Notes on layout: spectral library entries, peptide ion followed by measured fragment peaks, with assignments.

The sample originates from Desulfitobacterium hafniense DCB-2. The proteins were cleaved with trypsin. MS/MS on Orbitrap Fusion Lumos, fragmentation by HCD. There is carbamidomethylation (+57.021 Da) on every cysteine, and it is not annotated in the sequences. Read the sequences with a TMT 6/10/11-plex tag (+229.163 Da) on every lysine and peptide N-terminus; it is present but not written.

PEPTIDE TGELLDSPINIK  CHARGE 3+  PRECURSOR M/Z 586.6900
120.082 7
175.120 4
178.252 28
183.150 37 internal-PI-CO
185.093 4 internal-SP
200.141 6
211.146 13 internal-PI
229.120 10 internal-LD
230.172 50 intact tag
254.116 4
298.142 5
325.189 15 internal-PIN
331.220 7 b1
376.279 97 y1
386.263 4
388.243 4 b2
400.279 5
407.276 5 y5(2+)
472.320 4
473.259 8
489.291 11 a3
489.364 38 y2
499.348 11
517.286 69 b3
558.349 7
600.396 9
602.375 17 a4
603.407 91 y3
612.360 7 b4-H2O
614.376 12
630.371 100 b4
715.462 6 a5
716.492 19 y4
727.460 7
743.456 27 b5
813.545 12 y5
858.483 74 b6
917.521 11 a7
927.505 37 b7-H2O
945.515 42 b7
Estimated confidence: 99%

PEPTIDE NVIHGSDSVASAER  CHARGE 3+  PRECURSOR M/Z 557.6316
110.072 80 imm. H
158.094 4 y1-NH3
175.120 25 y1
195.089 10 internal-HG
230.172 5 intact tag
269.127 4
287.138 5 y2-NH3
316.221 4 a1
333.222 5
344.216 33 b1
347.219 23 b4(2+)
358.175 4 y3-NH3
375.202 4 y3
375.730 13 b5(2+)
397.150 6 internal-HGSD
415.291 25 a2
419.247 6 b6(2+)
442.302 4
443.286 100 b2
462.235 12 y4
476.761 19 b7(2+)
506.280 5
511.272 15 b8-H2O(2+)
516.246 3 y5-NH3
520.277 9 b8(2+)
528.376 11 a3
533.273 34 y5
551.962 4
560.807 4 b9-H2O(2+)
632.342 13 y6
640.343 4
693.431 6 b4
701.364 4 y7-H2O
719.374 39 y7
834.402 16 y8
903.424 4 y9-H2O
921.434 22 y9
960.446 9 y10-H2O
978.456 63 y10
1115.516 11 y11
Estimated confidence: 99%

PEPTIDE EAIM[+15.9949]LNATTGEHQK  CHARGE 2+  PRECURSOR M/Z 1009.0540
110.072 17 imm. H
178.248 8
178.255 34
186.154 9
188.161 10
230.172 88 intact tag
331.221 37 a1
359.216 65 b1
376.279 34 y1
402.260 25 a2
430.254 100 b2
487.312 14 y2-NH3
504.339 42 y2
515.345 39 a3
543.339 47 b3
626.377 42 b4-CH4SO
641.400 44 y3
690.377 19 b4
739.464 9 b5-CH4SO
827.466 22 y5
853.507 18 b6-CH4SO
924.542 18 b7-CH4SO
928.516 19 y6
942.515 8
968.548 11
977.553 88
1025.592 12 b8-CH4SO
1029.565 18 y7
1030.563 23 y7+i
1100.599 13 y8
1214.639 11 y9
1215.648 17
1269.659 11
1313.711 11
1327.730 10 y10
1328.727 20
1411.772 26
1450.763 10
1595.891 13
1795.970 10
Estimated confidence: 99%